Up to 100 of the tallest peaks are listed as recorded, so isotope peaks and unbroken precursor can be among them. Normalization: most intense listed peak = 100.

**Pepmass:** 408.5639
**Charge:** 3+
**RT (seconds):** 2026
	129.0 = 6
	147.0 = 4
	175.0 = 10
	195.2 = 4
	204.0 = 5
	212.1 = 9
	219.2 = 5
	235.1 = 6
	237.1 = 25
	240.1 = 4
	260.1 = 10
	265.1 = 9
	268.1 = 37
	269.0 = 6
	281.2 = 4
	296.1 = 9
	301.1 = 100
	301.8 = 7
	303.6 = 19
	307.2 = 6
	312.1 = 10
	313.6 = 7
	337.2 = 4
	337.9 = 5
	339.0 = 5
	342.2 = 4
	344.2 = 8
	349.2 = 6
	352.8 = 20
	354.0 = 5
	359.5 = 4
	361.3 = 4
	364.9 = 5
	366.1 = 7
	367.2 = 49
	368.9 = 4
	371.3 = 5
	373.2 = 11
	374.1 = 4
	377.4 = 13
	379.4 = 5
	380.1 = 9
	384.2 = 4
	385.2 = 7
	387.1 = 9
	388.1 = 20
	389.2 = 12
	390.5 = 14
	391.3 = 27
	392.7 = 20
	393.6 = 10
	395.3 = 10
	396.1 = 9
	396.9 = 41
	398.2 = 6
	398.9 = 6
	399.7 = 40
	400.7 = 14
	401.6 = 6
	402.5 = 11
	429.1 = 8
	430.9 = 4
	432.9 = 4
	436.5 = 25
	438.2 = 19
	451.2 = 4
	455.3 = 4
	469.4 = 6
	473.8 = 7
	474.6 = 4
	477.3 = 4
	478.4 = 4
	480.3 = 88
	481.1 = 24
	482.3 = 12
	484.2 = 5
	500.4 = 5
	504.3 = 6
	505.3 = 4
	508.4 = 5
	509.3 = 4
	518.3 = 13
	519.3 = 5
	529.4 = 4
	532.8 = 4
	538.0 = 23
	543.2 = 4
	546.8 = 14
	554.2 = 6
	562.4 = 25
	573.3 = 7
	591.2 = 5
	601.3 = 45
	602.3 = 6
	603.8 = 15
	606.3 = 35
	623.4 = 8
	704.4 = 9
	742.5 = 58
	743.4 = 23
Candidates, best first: {"(cam)-QRLPAPDEKI": "55%"}
Measured neutral mass: 1222.670 Da
Peak identities:
260.1: y2
301.1: y5 2+
312.1: b5 2+
342.2: b2
438.2: b3-NH3
455.3: b3
504.3: y4
538.0: b9-H2O 2+
546.8: b9 2+
601.3: y5
602.3: y5 13C
623.4: b5

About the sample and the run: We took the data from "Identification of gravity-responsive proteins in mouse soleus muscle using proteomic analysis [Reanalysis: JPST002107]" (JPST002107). The analysed material came from Mus musculus. Cleaved with trypsin. Instrument: LTQ Orbitrap Elite; fragmentation: CID. The fragment scans are low resolution (about ±0.5 m/z).